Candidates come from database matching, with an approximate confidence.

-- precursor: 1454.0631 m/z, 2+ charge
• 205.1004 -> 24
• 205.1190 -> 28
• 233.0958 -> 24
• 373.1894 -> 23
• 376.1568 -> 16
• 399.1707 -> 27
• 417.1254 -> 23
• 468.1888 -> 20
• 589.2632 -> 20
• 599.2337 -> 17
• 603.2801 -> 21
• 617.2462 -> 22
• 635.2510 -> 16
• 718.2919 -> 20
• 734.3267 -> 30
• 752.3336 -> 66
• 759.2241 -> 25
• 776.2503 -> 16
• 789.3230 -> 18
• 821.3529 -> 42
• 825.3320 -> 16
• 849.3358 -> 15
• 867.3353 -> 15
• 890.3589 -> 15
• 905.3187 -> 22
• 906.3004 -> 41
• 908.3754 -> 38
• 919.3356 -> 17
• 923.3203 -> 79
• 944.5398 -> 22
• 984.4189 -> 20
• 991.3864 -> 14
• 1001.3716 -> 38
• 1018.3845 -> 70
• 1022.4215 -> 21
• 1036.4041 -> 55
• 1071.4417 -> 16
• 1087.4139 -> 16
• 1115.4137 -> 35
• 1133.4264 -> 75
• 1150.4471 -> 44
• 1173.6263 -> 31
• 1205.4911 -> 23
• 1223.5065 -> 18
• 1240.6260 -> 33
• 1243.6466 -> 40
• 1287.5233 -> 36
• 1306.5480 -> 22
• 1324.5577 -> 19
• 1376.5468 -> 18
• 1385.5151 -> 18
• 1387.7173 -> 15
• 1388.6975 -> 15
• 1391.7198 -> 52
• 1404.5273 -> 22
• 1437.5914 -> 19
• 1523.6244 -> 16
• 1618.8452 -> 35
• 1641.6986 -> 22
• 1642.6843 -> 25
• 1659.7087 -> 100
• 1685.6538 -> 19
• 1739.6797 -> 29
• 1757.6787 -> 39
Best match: DDGEMGGNFLNPFQSESYS[+79.9663]PSMTMSV
Assignment confidence: 90%
Modifications: phosphorylation on S19; Theoretical neutral mass: 2906.1122 Da; Precursor error: -0.2 ppm; Explained intensity: 54%; Bonds covered: 8 of 25; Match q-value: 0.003; Protein's organism: Homo sapiens; Order taken from the database: D1-E4, M5-N8, P12-Y18, P20-M24, S25-V26
Fragment matches:
205.1190	y2
752.3336	y7
919.3356	y8
1757.6787	y15
417.1254	b4
776.2503	b8
923.3203	b9
1036.4041	b10
1150.4471	b11
734.3267	y7-H2O
821.3529	y8-H3PO4
984.4189	y9-H3PO4
1071.4417	y10-H3PO4
1287.5233	y12-H3PO4
1659.7087	y15-H3PO4
1739.6797	y15-H2O
759.2241	b8-NH3
905.3187	b9-H2O
906.3004	b9-NH3
1018.3845	b10-H2O
1133.4264	b11-NH3
1376.5468	b13-H2O
205.1004	internal-MT-CO
233.0958	internal-MT
373.1894	internal-PFQ
589.2632	internal-PFQSE
635.2510	internal-PSMTMS

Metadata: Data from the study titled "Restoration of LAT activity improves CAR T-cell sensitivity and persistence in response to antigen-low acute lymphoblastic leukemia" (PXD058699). organism=Homo sapiens. Proteins were digested with trypsin. The instrument in this experiment was Q Exactive HF-X. Fragment peaks have been charge-reduced to 1+ wherever their charge could be determined.